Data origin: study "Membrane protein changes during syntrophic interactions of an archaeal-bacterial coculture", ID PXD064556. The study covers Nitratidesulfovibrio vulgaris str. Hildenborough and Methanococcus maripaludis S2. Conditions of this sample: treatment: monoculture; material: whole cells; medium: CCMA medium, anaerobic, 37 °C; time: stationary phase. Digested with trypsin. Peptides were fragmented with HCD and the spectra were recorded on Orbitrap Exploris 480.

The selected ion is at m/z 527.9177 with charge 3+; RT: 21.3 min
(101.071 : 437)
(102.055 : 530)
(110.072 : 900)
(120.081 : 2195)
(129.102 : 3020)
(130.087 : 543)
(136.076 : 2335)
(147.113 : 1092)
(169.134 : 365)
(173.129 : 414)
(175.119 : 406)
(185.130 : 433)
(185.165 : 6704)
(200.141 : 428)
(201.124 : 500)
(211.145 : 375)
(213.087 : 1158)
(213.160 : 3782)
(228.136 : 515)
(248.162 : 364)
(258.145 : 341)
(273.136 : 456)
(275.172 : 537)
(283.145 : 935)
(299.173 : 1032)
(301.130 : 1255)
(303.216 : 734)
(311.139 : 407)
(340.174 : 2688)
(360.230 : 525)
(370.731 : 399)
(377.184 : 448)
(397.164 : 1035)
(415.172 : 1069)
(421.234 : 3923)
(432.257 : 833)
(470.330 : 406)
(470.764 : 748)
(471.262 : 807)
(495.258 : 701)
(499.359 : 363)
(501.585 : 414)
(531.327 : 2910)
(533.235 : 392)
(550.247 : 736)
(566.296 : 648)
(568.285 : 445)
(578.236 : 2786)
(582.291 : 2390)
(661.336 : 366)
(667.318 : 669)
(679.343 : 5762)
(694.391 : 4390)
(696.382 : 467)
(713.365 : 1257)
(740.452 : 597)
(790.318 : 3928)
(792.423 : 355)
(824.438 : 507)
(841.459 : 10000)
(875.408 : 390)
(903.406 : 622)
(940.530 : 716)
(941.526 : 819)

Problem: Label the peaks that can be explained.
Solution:
y1: 147.11
y2: 275.17
y4: 495.26
y5: 582.29
y6: 679.34
y6^2: 340.17
y7: 792.42
b2: 301.13
b3: 415.17
b4: 578.24
b6: 790.32
b7: 903.41
y1-H2O: 129.10
y1-NH3: 130.09
y2-NH3: 258.15
y6-H2O: 661.34
b3-H2O: 397.16
a2: 273.14
a7: 875.41
internal PSGYQ: 533.24
imm(Q): 101.07
imm(H): 110.07
imm(Y): 136.08

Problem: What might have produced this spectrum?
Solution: {"HYNYPDLPSGYQK": 0.99}
Probable second peptide in the scan: LVFYVERK, charge 2, m/z 527.31; its peaks: b2 213.16, y2 303.22, b3 360.23, y3 432.26, y4 531.33, y5 694.39, y6 841.46, y7 940.53